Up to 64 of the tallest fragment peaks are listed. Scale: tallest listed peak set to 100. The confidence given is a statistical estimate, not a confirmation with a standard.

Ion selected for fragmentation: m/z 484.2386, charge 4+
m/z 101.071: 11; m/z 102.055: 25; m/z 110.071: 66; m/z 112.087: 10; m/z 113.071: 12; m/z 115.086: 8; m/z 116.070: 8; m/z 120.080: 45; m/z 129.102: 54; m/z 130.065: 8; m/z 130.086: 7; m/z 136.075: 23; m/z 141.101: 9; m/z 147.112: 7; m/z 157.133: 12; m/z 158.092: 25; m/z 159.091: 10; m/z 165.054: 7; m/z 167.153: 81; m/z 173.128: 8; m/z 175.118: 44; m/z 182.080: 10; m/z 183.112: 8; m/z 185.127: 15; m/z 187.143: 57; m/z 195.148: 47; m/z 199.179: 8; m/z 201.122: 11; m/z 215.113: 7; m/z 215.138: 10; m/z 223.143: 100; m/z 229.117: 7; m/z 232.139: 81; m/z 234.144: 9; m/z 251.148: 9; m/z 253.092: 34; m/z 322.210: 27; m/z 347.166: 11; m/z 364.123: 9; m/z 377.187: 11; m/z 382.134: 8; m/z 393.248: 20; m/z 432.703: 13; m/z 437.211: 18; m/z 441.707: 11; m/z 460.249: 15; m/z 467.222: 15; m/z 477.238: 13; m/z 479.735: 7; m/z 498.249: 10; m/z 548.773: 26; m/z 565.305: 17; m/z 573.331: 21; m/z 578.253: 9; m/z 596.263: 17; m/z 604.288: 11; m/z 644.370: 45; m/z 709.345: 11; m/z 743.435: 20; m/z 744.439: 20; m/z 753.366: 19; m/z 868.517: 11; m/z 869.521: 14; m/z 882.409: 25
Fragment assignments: {"Imm-E": 102.055, "Imm-H": 110.071, "Imm-R-17": 112.087, "Imm-F": 120.080, "y(1)-17": 158.092, "y(1)": 175.118, "a(2)": 187.143, "b(2)": 215.138, "internal-HDE-18": 364.123, "y(6)^2+": 377.187, "internal-HDE": 382.134, "y(7)-18^2+": 432.703, "y(3)": 437.211, "y(7)^2+": 441.707, "b(4)": 467.222, "p-18^4+": 479.735, "y(8)^2+": 498.249, "y(9)^2+": 548.773, "y(4)": 565.305, "b(5)-18": 578.253, "b(5)": 596.263, "y(10)-18^2+": 604.288, "b(6)": 709.345, "y(6)": 753.366, "y(7)": 882.409}
Ranking: {"TLHDELETIEGMKFDR": "99%"}
Monoisotopic mass: 1932.9251 Da
Share of listed intensity explained: 38%
Bonds covered: 11 of 15
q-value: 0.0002
Order not fixed by the main ion series: T1-L2, H3-D4, G11-M12, F14-D15

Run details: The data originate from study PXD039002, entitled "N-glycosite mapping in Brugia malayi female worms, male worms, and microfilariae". Organism of origin: Brugia malayi. Conditions of this sample: material: microfilariae; time: microfilariae; treatment: PNGase F deglycosylation in 18O water; extract: total tryptic peptides (no enrichment). Proteins were proteolysed with trypsin. Peptides were fragmented with HCD and the spectra were recorded on Q Exactive.